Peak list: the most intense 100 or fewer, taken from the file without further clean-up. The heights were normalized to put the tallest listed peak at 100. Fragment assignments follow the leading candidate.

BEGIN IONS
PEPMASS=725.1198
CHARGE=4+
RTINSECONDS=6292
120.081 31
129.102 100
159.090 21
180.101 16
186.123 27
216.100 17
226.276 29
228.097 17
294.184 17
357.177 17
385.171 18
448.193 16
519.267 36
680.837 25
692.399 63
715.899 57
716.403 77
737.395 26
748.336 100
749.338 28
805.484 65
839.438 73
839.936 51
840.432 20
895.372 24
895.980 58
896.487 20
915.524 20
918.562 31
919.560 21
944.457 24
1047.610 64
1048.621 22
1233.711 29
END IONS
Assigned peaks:
- y4+, 519.267
- y6+ +ND, 748.336
- y7+ +M[Oxidation], 895.372
- y7++, 448.193
- b13++, 680.837
- b14++ +I, 737.395
- b16++ +FG, 839.438
- b17++ +L, 895.980
- y8-CH4SO+, 944.457
- immonium F, 120.081
- immonium W, 159.090
- y6+ M+1, 749.338
- b16++ M+1, 839.936
- b16++ M+2, 840.432
- b17++ M+1, 896.487
Shortlist:
#1 LGKPIDVNEAADHIFGLVLM[Oxidation]NDWSAR: 90%
Modifications: oxidation on M20; Chemical formula: C129H201N35O39S; Mass error: -1.4 ppm; Matched intensity: 44%; Bonds covered: 7 of 25; Source protein: Fumarylacetoacetase (LOC101261704, A0A3Q7FZV2)

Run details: The sample derives from Solanum lycopersicum. Sample conditions: strain: Micro-Tom; material: stamens from 10 mm floral buds. Peptides were generated by digestion with trypsin. Note that the instrument was Q Exactive.